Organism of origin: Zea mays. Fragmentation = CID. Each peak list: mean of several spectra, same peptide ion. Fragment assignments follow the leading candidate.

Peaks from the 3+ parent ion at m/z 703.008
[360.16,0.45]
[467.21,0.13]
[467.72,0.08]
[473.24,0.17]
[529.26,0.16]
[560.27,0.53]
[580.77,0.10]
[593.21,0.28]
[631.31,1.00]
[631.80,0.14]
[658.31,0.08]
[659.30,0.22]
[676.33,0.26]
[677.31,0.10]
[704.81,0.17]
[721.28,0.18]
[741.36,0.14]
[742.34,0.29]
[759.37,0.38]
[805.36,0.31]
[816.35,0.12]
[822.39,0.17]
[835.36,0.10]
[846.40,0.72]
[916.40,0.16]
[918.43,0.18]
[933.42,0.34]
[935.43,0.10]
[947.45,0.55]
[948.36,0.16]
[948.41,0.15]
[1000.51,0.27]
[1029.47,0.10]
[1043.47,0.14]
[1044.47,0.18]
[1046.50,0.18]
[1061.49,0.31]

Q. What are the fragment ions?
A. 360.16: y3 +FGH; 473.24: y4 +I; 560.27: y5 +S; 631.31: y6 +A; 759.37: y7 +Q; 846.40: y8 +S; 947.45: y9 +T; 1061.49: y10 +N; 529.26: b5; 676.33: b6 +F; 805.36: b7 +E; 933.42: b8 +Q; 1046.50: b9 +L; 741.36: y7-H2O; 742.34: y7-NH3; 1043.47: y10-H2O; 1044.47: y10-NH3; 658.31: b6-H2O; 659.30: b6-NH3; 916.40: b8-NH3; 1029.47: b9-NH3

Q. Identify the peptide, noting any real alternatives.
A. VLSDNFEQLNTSQASIFGH, probability 0.99

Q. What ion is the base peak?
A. m/z 631.31 corresponds to y6, i.e. the last 6 residues (ASIFGH), charge 1+.